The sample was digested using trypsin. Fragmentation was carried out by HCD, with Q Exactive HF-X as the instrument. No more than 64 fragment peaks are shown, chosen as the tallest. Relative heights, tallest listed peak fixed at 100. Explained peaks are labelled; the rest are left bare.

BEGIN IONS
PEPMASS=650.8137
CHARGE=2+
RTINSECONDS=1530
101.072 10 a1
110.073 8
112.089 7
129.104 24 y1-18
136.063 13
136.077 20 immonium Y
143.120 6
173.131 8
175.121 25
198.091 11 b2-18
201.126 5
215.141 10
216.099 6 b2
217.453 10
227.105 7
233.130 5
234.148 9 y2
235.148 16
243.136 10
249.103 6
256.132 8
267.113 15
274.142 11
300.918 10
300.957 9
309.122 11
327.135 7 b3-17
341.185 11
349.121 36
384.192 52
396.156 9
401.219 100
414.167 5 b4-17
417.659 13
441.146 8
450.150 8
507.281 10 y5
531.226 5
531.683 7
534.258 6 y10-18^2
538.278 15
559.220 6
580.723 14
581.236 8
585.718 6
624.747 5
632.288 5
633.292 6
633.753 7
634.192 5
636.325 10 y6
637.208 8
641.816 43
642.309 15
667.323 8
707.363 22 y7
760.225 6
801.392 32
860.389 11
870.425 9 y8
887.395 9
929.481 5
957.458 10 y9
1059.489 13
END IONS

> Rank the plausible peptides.
QSQSYAESSVSK (confidence 0.99)

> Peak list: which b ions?
b2.

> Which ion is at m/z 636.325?
The peak at m/z 636.325 comes from y6, that is, the last 6 residues (ESSVSK), charge 1+.

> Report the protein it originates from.
DHA2 family efflux MFS transporter permease subunit (KII88_00250, A0AB35FX64, Leuconostoc gelidum), residues 419 to 430.

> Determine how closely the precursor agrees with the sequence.
Error in ppm: +14.3 (calculated m/z 650.8044).